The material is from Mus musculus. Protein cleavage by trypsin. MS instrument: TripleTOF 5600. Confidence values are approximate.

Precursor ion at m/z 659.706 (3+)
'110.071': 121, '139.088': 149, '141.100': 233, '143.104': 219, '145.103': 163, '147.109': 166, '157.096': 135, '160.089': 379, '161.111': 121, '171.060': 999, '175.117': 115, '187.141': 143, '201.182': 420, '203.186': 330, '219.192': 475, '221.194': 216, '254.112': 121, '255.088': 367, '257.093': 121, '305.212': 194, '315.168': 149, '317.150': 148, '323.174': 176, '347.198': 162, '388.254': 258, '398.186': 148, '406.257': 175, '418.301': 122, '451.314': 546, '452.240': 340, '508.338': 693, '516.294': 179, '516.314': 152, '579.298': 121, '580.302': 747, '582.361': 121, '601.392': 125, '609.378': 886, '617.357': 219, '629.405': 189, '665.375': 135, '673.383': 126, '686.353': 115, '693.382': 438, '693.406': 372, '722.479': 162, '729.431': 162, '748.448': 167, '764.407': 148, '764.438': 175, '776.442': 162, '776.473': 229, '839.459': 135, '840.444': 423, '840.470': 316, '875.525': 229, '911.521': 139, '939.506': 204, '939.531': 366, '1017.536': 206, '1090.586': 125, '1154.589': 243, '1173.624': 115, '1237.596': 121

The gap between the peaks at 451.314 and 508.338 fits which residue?
The difference is 57.024, which corresponds to glycine (G), residue mass 57.021.

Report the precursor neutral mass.
Using (m/z − 1.00728) × 3, the mass is 1976.096 Da.

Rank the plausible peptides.
(itraq8)-QM(ox)LFC(cam)RVTLGK(itraq8)
Confidence: 0.90

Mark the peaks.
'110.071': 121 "n/a", '139.088': 149 "n/a", '141.100': 233 "n/a", '143.104': 219 "n/a", '145.103': 163 "n/a", '147.109': 166 "n/a", '157.096': 135 "n/a", '160.089': 379 "n/a", '161.111': 121 "n/a", '171.060': 999 "n/a", '175.117': 115 "n/a", '187.141': 143 "n/a", '201.182': 420 "n/a", '203.186': 330 "n/a", '219.192': 475 "n/a", '221.194': 216 "n/a", '254.112': 121 "n/a", '255.088': 367 "n/a", '257.093': 121 "n/a", '305.212': 194 "whole tag", '315.168': 149 "n/a", '317.150': 148 "n/a", '323.174': 176 "n/a", '347.198': 162 "n/a", '388.254': 258 "n/a", '398.186': 148 "n/a", '406.257': 175 "n/a", '418.301': 122 "n/a", '451.314': 546 "y1", '452.240': 340 "n/a", '508.338': 693 "y2", '516.294': 179 "n/a", '516.314': 152 "n/a", '579.298': 121 "n/a", '580.302': 747 "b2", '582.361': 121 "n/a", '601.392': 125 "n/a", '609.378': 886 "n/a", '617.357': 219 "n/a", '629.405': 189 "n/a", '665.375': 135 "n/a", '673.383': 126 "n/a", '686.353': 115 "n/a", '693.382': 438 "b3", '693.406': 372 "n/a", '722.479': 162 "y4", '729.431': 162 "n/a", '748.448': 167 "n/a", '764.407': 148 "y10-NH3²⁺", '764.438': 175 "n/a", '776.442': 162 "n/a", '776.473': 229 "n/a", '839.459': 135 "n/a", '840.444': 423 "n/a", '840.470': 316 "b4", '875.525': 229 "n/a", '911.521': 139 "n/a", '939.506': 204 "n/a", '939.531': 366 "n/a", '1017.536': 206 "n/a", '1090.586': 125 "n/a", '1154.589': 243 "n/a", '1173.624': 115 "n/a", '1237.596': 121 "n/a"

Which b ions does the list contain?
b2, b3 and b4.